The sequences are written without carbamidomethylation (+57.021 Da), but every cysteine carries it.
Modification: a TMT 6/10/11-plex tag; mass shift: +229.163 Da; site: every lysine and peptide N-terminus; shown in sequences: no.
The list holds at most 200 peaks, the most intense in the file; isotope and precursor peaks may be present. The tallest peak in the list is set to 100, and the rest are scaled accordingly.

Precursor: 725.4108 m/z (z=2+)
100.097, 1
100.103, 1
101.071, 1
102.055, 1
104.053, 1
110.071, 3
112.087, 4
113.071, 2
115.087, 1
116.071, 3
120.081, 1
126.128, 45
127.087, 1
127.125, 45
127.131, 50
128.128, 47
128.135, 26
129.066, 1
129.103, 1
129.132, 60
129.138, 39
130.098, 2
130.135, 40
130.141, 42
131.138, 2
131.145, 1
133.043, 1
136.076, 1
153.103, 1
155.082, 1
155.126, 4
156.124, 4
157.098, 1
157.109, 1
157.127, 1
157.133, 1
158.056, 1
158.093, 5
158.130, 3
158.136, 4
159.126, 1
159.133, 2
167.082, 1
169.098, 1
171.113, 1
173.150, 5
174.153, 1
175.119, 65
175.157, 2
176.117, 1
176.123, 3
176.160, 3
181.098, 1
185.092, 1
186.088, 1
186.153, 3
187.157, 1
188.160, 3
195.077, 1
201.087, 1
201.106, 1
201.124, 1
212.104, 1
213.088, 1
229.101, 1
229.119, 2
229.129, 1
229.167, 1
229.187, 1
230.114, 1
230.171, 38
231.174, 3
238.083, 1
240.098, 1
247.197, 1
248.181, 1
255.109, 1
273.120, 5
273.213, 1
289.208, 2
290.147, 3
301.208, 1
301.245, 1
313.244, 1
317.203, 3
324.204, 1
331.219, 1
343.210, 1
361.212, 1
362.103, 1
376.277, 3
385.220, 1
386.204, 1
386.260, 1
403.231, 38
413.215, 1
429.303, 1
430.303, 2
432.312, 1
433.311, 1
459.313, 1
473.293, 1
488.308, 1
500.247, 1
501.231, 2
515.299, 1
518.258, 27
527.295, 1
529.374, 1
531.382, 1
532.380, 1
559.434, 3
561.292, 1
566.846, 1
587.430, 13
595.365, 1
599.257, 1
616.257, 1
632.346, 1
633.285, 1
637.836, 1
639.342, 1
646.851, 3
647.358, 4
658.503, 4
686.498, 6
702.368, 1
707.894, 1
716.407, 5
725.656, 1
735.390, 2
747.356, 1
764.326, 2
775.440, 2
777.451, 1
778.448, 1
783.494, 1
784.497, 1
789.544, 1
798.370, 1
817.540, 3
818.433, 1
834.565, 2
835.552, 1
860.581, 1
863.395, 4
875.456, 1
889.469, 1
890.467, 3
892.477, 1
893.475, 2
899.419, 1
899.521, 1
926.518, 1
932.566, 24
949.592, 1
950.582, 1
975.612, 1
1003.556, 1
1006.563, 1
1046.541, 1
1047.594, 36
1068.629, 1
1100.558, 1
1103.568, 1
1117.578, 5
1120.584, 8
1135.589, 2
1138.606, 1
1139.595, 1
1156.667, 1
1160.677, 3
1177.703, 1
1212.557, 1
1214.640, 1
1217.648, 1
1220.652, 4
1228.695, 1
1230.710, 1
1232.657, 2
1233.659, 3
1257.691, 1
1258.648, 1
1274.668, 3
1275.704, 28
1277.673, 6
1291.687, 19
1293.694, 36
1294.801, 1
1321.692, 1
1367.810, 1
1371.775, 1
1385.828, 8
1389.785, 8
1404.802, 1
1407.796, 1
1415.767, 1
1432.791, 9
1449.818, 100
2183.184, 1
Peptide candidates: {"KVMDDLDR": 0.99}
Mass error: +0.5 ppm
Intensity explained: 76%
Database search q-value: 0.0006
From protein: Alanine--tRNA ligase, cytoplasmic (AARS1, P49588)
Protein positions: 824-831
Peak assignments: immonium M at 104.053 | immonium R-NH3 at 112.087 | reporter at 126.128 | reporter at 127.125 | reporter at 127.131 | reporter at 128.128 | reporter at 128.135 | reporter at 129.132 | reporter at 129.138 | reporter at 130.135 | reporter at 130.141 | reporter at 131.138 | reporter at 131.145 | y1-H2O at 157.109 | y1-NH3 at 158.093 | y1 at 175.119 | y1 M+1 at 176.123 | internal DL-CO at 201.124 | internal DL at 229.119 | cleaved tag at 230.171 | cleaved tag M+1 at 231.174 | y2-NH3 at 273.120 | y2 at 290.147 | internal MDD at 362.103 | y3-H2O at 385.220 | y3-NH3 at 386.204 | y3 at 403.231 | y4-H2O at 500.247 | y4-NH3 at 501.231 | b5-H2O++ at 515.299 | y4 at 518.258 | a1 at 559.434 | b1 at 587.430 | y5-NH3 at 616.257 | y5 at 633.285 | a2 at 658.503 | b2 at 686.498 | precursor-H2O++ at 716.407 | y6 at 764.326 | a3 at 789.544 | b3 at 817.540 | y7 at 863.395 | b4 at 932.566 | b5 at 1047.594 | b6 at 1160.677 | b7-H2O at 1257.691 | b7 at 1275.704 | precursor at 1449.818

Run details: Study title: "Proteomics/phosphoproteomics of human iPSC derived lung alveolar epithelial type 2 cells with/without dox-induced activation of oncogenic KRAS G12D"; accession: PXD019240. The material is from Homo sapiens. Recorded for this sample: strain: iPSC line with NKX2-1 GFP and SFTPC tdTomato reporters; material: iPSC-derived alveolar epithelial type 2 cells; genotype: doxycycline-inducible KRAS G12D in AAVS1; extract: whole proteome; tmt mix: doxycycline vs vehicle. Digestion: trypsin. Spectra from Q Exactive HF-X. Where isotope peaks gave a fragment's charge, it was converted to its singly charged m/z.